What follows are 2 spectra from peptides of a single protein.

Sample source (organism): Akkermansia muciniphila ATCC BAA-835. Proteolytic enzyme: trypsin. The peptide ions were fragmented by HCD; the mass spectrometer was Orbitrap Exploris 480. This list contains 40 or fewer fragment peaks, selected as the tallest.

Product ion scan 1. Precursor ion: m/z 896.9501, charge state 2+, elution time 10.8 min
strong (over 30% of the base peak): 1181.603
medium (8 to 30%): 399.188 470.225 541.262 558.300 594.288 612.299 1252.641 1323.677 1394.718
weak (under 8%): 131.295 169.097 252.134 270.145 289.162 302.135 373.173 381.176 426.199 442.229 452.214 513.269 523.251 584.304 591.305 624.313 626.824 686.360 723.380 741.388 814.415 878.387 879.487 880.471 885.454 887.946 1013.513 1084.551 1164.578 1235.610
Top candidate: PATEAAAPAQAQQPATGGR
ID confidence: very strong, 99%
Labelled peaks: b2 at 169.097; b3-H2O at 252.134; b3 at 270.145; y3 at 289.162; internal ATE at 302.135; internal ATEA at 373.173; b4-H2O at 381.176; b4 at 399.188; a5 at 442.229; b5-H2O at 452.214; b5 at 470.225; a6 at 513.269; b6-H2O at 523.251; b6 at 541.262; y6 at 558.300; a7 at 584.304; y12++ at 591.305; b7-H2O at 594.288; b7 at 612.299; internal PAQAQQ at 624.313; y13++ at 626.824; y7 at 686.360; y8 at 814.415; y9 at 885.454; precursor-H2O++ at 887.946; y10 at 1013.513; y11 at 1084.551; y12-NH3 at 1164.578; y12 at 1181.603; b13 at 1235.610; y13 at 1252.641; y14 at 1323.677; y15 at 1394.718

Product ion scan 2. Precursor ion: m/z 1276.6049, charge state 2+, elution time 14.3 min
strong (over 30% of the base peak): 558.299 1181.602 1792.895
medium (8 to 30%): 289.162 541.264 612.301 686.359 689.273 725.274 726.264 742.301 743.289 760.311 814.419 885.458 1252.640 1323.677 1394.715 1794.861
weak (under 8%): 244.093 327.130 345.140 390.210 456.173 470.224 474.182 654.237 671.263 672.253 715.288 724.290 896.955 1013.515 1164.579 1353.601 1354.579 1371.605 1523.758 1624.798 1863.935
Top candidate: NETENTAPATEAAAPAQAQQPATGGR
ID confidence: very strong, 99%
Labelled peaks: b2 at 244.093; y3 at 289.162; b3-H2O at 327.130; b3 at 345.140; y4 at 390.210; b4-H2O at 456.173; internal PATEA at 470.224; b4 at 474.182; internal PATEAA at 541.264; y6 at 558.299; b6-H2O at 671.263; b6-NH3 at 672.253; y7 at 686.359; b6 at 689.273; b7-H2O at 742.301; b7-NH3 at 743.289; b7 at 760.311; y8 at 814.419; y9 at 885.458; y19++ at 896.955; y10 at 1013.515; y12-NH3 at 1164.579; y12 at 1181.602; y13 at 1252.640; y14 at 1323.677; b14-H2O at 1353.601; b14-NH3 at 1354.579; b14 at 1371.605; y15 at 1394.715; y16 at 1523.758; y17 at 1624.798; y19 at 1792.895; y20 at 1863.935

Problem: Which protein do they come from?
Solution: Small ribosomal subunit protein uS5 (rpsE, A0A2N8I790).

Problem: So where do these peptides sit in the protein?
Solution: NETENTAPATEAAAPAQAQQPATGGR (3-28), PATEAAAPAQAQQPATGGR (10-28).

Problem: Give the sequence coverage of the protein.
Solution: Coverage: 26 of 220 residues, 12%.